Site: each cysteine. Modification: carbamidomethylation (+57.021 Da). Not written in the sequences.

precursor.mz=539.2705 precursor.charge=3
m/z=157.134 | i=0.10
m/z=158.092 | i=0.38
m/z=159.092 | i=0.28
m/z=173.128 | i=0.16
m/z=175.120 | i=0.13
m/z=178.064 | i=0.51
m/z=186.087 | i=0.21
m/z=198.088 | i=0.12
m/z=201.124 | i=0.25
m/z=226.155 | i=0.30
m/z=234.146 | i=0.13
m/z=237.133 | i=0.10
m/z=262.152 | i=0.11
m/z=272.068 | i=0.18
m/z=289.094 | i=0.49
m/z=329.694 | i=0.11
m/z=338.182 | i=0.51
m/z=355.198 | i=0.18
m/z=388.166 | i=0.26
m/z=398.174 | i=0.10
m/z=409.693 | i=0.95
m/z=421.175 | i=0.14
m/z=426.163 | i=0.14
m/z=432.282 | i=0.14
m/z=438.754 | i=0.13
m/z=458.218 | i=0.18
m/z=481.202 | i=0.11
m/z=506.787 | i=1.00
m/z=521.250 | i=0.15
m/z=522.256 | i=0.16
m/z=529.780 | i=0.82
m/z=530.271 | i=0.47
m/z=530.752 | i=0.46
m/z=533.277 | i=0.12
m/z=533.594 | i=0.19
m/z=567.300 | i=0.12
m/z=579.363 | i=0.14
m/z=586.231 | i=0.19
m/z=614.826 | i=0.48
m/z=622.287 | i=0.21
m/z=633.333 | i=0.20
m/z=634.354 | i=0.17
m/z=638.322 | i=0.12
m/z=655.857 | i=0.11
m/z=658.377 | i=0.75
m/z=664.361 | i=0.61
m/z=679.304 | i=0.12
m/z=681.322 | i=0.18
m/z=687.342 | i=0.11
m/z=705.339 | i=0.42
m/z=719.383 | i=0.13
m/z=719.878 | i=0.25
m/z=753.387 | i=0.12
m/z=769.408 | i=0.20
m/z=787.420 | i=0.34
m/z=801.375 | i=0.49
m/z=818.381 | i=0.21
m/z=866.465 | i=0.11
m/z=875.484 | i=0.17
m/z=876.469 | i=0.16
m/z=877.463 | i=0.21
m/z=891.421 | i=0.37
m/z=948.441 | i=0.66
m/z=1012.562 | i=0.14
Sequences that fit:
- CQVSEPKEPETAIK [fairly high, 90%]
Formula: C68H114N18O25S
Precursor mass error: -1.6 ppm
Precursor neutral mass: 1614.790 Da
Stretches of unproven order: C1-Q2, S4-E5, P6-K7, P9-E10, T11-K14
Matched peaks: 432.28 is y4, 658.38 is y6, 329.69 is y6(2+), 787.42 is y7, 1012.56 is y9, 506.79 is y9(2+), 614.83 is y11(2+), 664.36 is y12(2+), 289.09 is b2, 388.17 is b3, 769.41 is y7-H2O, 719.38 is y13-H2O(2+), 719.88 is y13-NH3(2+), 272.07 is b2-NH3, 586.23 is b5-H2O, 533.59 is precursor-NH3(3+), 355.20 is EPK internal

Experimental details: Origin (species): Cricetulus griseus. The sample: strain: CHO-K1 (monoclonal antibody producing); material: cells; medium: SFM-II; treatment: 37 °C (no shift). Protease used: trypsin. Fragmentation: HCD; instrument: Orbitrap Eclipse.